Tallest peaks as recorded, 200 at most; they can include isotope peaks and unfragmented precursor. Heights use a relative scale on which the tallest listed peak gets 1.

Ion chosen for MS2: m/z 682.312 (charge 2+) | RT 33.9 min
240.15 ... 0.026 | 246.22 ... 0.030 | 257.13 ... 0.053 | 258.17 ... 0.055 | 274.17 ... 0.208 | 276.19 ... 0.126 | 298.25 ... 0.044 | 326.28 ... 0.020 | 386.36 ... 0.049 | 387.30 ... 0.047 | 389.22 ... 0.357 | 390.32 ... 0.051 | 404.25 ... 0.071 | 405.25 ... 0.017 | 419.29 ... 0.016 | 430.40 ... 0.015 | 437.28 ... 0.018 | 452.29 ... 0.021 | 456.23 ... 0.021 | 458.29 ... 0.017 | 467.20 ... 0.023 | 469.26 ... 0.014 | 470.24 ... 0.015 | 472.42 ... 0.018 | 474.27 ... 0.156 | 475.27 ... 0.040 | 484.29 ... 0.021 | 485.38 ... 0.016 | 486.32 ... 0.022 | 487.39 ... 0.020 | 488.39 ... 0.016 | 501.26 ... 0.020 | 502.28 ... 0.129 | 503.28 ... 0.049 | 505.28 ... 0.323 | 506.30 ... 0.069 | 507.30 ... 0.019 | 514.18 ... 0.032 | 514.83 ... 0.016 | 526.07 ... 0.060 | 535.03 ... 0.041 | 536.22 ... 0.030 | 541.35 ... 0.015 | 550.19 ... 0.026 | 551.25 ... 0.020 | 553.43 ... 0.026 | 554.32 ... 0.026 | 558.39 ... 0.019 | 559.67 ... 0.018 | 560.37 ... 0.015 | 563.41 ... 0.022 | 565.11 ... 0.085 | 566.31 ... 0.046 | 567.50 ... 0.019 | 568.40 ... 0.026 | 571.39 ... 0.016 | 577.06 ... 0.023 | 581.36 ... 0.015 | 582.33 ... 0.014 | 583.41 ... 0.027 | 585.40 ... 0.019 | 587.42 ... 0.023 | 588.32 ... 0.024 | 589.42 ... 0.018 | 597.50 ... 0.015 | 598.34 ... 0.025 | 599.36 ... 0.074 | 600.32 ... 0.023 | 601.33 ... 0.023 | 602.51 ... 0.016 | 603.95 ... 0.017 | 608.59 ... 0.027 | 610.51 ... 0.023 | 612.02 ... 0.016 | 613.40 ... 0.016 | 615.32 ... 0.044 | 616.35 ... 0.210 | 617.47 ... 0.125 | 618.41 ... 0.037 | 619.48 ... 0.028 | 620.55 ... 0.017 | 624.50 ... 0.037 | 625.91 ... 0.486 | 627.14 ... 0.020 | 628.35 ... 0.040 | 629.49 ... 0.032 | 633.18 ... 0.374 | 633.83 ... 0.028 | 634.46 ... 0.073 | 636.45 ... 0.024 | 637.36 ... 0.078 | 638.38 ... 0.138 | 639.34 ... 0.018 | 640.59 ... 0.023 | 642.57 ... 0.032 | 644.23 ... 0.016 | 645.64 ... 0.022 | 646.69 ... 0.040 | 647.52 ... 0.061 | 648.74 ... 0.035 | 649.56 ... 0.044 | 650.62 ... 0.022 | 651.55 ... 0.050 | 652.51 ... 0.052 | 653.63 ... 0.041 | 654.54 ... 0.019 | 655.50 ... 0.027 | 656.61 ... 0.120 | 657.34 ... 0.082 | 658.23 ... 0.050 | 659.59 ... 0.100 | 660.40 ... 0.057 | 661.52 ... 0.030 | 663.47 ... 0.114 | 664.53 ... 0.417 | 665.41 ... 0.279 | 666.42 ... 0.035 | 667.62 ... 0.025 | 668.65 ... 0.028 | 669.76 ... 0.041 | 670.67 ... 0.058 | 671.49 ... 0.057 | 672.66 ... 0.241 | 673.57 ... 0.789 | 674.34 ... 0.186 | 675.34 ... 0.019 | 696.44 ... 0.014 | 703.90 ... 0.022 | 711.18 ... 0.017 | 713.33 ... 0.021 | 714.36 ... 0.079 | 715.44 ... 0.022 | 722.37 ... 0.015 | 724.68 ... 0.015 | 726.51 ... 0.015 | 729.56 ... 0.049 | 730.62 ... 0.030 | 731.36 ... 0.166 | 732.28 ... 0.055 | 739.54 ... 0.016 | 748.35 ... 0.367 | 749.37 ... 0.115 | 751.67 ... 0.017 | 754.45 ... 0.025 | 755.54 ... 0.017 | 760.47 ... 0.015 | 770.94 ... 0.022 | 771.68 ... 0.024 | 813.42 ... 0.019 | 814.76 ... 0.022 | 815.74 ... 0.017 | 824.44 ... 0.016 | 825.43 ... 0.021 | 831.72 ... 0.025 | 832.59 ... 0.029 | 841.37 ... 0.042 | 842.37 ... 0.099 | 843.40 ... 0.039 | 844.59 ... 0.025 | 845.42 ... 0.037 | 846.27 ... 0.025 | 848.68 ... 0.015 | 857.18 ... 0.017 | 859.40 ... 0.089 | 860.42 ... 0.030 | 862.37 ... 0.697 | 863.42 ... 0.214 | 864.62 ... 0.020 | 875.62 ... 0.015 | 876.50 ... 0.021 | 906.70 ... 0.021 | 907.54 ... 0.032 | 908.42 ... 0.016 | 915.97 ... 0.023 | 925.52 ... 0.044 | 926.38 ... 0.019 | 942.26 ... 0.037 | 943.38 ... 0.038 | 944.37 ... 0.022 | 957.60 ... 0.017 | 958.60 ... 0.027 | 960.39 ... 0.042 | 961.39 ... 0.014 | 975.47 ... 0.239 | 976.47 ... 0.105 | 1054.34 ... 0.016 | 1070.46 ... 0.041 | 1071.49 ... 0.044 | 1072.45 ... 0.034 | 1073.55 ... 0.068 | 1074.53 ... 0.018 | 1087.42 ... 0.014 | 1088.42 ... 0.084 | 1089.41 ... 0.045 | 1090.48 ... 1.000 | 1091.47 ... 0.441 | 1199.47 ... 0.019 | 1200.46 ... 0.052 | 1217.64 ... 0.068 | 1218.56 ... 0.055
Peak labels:
ion	m/z
y2 +EK	276.19
y3 +Q	404.25
y4 +T	505.28
y5 +Q	633.18
y6 +D	748.35
y7 +N	862.37
y8 +L	975.47
y9 +D	1090.48
y10++ +C(+57.02)	625.91
b2 +LC(+57.02)	274.17
b3 +D	389.22
b4 +L	502.28
b5 +N	616.35
b6 +D	731.36
b7 +Q	859.40
b8 +T	960.39
b9 +Q	1088.42
y2-H2O	258.17
y5-H2O	615.32
y7-NH3	845.42
b4-H2O	484.29
b6-H2O	713.33
b7-H2O	841.37
b7-NH3	842.37
b8-NH3	943.38
b9-H2O	1070.46
b9-NH3	1071.49
b10-NH3	1200.46
a2	246.22
a4	474.27
parent-H2O++	673.57
b3 iso1	390.32
y3 iso1	405.25
b4 iso1	503.28
y4 iso1	506.30
b6 iso1	732.28
y6 iso1	749.37
b7-NH3 iso1	843.40
y7-NH3 iso1	846.27
b7 iso1	860.42
y7 iso1	863.42
b8-NH3 iso1	944.37
b8 iso1	961.39
y8 iso1	976.47
b9 iso1	1089.41
y9 iso1	1091.47
Peptide call: LC(+57.02)DLNDQTQEK
Confidence in the match: 0.99
Close rivals: n/a
Formula: C54H90N16O23S
Theoretical neutral mass: 1362.6085 Da
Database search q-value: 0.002
Neutral mass: 1362.609 Da
Termini: one end was not made by the enzyme

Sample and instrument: Organism(s): Magallana gigas. Sample details: material: gill mitochondria; extract: phosphoprotein-enriched mitochondrial proteins. Proteins were cut into peptides with trypsin. Fragmentation: CID. Low-resolution MS/MS; allow 0.5 m/z on fragment masses.